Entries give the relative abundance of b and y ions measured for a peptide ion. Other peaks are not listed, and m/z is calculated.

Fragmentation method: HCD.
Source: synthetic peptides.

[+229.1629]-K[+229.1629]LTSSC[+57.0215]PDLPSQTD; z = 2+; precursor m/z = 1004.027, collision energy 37
[134.045, 40] [y1]
[235.092, 40] [y2]
[363.151, 20] [y3]
[450.183, 10] [y4]
[547.236, 140] [y5]
[587.428, 140] [b1]
[660.320, 20] [y6]
[674.371, 999] [b8++]
[700.512, 80] [b2]
[730.913, 140] [b9++]
[801.560, 60] [b3]
[822.955, 10] [b11++]
[888.592, 60] [b4]
[975.624, 70] [b5]
[1135.655, 80] [b6]
[1347.734, 330] [b8]
[1460.818, 50] [b9]

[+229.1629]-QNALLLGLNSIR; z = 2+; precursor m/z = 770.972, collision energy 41
[175.119, 719] [y1]
[288.203, 140] [y2]
[358.229, 529] [b1]
[375.235, 120] [y3]
[472.272, 599] [b2]
[489.278, 90] [y4]
[543.309, 719] [b3]
[592.362, 20] [y11++]
[602.362, 50] [y5]
[656.393, 999] [b4]
[659.383, 240] [y6]
[769.477, 809] [b5]
[772.468, 240] [y7]
[882.561, 270] [b6]
[885.552, 220] [y8]
[939.582, 430] [b7]
[998.636, 200] [y9]
[1052.667, 90] [b8]
[1069.673, 200] [y10]
[1166.709, 130] [b9]
[1183.716, 320] [y11]
[1253.741, 20] [b10]

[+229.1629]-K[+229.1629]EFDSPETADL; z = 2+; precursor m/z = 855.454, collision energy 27
[132.102, 10] [y1]
[247.129, 50] [y2]
[419.214, 20] [y4]
[533.303, 110] [b5++]
[581.829, 30] [b6++]
[587.428, 60] [b1]
[645.309, 100] [y6]
[646.350, 290] [b7++]
[696.874, 380] [b8++]
[716.471, 30] [b2]
[732.393, 330] [b9++]
[789.906, 999] [b10++]
[863.539, 10] [b3]
[978.566, 190] [b4]
[1065.598, 70] [b5]
[1291.693, 30] [b7]

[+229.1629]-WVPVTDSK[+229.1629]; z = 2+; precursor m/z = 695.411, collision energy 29
[376.276, 40] [y1]
[416.250, 340] [b1]
[438.255, 10] [y6++]
[463.308, 380] [y2]
[487.790, 10] [y7++]
[515.318, 849] [b2]
[578.335, 30] [y3]
[679.382, 60] [y4]
[711.439, 40] [b4]
[778.451, 20] [y5]
[812.487, 10] [b5]
[875.504, 999] [y6]
[927.514, 250] [b6]
[974.572, 190] [y7]

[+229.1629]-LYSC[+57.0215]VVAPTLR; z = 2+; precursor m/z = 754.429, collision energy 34
[175.119, 779] [y1]
[288.203, 90] [y2]
[343.254, 999] [b1]
[389.251, 20] [y3]
[486.303, 320] [y4]
[506.318, 410] [b2]
[557.341, 230] [y5]
[593.350, 180] [b3]
[656.409, 230] [y6]
[753.380, 420] [b4]
[852.449, 509] [b5]
[915.508, 160] [y8]
[951.517, 579] [b6]
[1002.540, 420] [y9]
[1022.554, 559] [b7]
[1165.603, 599] [y10]
[1220.655, 40] [b9]
[1333.739, 60] [b10]

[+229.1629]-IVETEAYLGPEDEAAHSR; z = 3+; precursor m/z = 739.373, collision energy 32
[175.119, 40] [y1]
[262.151, 80] [y2]
[343.254, 50] [b1]
[393.180, 20] [y7++]
[399.210, 80] [y3]
[442.323, 50] [b2]
[457.702, 10] [y8++]
[470.247, 100] [y4]
[506.228, 400] [y9++]
[534.739, 340] [y10++]
[541.284, 140] [y5]
[571.365, 110] [b3]
[591.281, 90] [y11++]
[670.327, 150] [y6]
[672.413, 100] [b4]
[672.813, 20] [y12++]
[785.354, 190] [y7]
[801.456, 400] [b5]
[872.493, 999] [b6]
[914.396, 100] [y8]
[1011.449, 420] [y9]
[1035.556, 539] [b7]
[1068.470, 749] [y10]
[1148.640, 140] [b8]
[1181.555, 150] [y11]
[1205.661, 100] [b9]
[1344.618, 20] [y12]